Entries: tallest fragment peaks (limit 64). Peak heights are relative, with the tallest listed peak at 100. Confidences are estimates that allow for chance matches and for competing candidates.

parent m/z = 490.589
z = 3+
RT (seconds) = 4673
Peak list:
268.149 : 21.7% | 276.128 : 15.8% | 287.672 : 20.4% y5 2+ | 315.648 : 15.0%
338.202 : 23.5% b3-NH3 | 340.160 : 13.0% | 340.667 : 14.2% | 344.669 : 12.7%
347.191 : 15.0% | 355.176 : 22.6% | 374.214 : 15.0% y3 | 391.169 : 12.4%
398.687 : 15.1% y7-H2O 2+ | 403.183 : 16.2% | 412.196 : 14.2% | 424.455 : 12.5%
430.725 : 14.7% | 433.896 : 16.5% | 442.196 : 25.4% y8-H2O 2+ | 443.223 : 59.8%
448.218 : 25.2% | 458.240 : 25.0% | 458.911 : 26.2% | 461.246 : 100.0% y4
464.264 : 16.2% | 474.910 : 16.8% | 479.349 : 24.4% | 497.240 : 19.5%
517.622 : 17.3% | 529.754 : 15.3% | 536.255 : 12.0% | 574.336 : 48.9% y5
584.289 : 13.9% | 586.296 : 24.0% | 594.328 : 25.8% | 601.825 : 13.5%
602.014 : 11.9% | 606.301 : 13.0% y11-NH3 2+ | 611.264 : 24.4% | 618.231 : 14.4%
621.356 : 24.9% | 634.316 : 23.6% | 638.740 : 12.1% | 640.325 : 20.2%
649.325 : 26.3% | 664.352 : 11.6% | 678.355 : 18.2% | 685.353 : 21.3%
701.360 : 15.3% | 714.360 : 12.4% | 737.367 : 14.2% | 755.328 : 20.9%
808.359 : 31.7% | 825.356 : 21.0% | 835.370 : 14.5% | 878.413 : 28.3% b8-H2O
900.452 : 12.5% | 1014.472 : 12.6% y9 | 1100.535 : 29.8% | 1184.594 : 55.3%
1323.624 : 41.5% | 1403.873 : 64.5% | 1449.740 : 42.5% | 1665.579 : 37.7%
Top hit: QLLTLSSELSQAR, carrying an aluminium ion in place of three protons (+23.958 Da) at an undetermined site
Conf.: 0.40
Other candidates: anything else - 0.60
Observed mass: 1468.745 Da

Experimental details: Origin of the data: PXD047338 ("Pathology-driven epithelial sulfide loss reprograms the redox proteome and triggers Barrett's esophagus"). Material from Homo sapiens was analysed. The sample: material: esophageal biopsy. Digestion enzyme: trypsin. What were the spectra measured on? timsTOF Pro 2.